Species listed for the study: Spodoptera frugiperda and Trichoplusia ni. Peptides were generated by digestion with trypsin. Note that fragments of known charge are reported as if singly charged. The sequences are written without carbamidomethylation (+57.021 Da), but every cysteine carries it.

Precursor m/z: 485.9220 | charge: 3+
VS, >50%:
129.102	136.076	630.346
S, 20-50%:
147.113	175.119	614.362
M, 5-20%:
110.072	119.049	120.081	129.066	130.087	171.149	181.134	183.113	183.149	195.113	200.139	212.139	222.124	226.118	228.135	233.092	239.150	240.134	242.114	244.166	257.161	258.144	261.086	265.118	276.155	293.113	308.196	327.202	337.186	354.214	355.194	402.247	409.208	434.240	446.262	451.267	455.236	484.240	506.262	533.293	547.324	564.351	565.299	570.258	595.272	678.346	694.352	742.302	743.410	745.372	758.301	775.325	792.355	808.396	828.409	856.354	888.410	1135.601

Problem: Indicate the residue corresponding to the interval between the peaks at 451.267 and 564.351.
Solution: Delta = 113.084; match: leucine or isoleucine (L/I) (residue mass 113.084).

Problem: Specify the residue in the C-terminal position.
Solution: Lysine, i.e. K.

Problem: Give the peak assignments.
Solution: 147.113 = y(1) +K | 276.155 = y(2) +E | 446.262 = y(4) +GL | 533.293 = y(5) +S | 630.346 = y(6) +P | 745.372 = y(7) +D | 257.161 = b(2) +KQ | 354.214 = b(3) +P | 451.267 = b(4) +P | 564.351 = b(5) +I | 129.102 = y(1)-H2O | 130.087 = y(1)-NH3 | 258.144 = y(2)-H2O | 828.409 = y(8)-CH4SO | 1135.601 = y(11)-CH4SO | 239.150 = b(2)-H2O | 240.134 = b(2)-NH3 | 120.081 = b(2)-H2O^2+ | 337.186 = b(3)-NH3 | 434.240 = b(4)-NH3 | 547.324 = b(5)-NH3 | 808.396 = b(7)-H2O | 242.114 = int. PSG | 308.196 = int. PPI | 455.236 = int. PPIM[Oxidation] | 484.240 = int. PSGLE | 570.258 = int. PPIM[Oxidation]D

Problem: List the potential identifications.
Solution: KQPPIM[Oxidation]DPSGLEK (confidence 0.99)

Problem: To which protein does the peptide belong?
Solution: Succinate dehydrogenase [ubiquinone] iron-sulfur subunit, mitochondrial (LOC118270413, A0A9R0EL03, Spodoptera frugiperda), residues 265 to 277; number of other genes with the same peptide: 1.

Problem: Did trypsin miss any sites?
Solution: 1 altogether: after K1.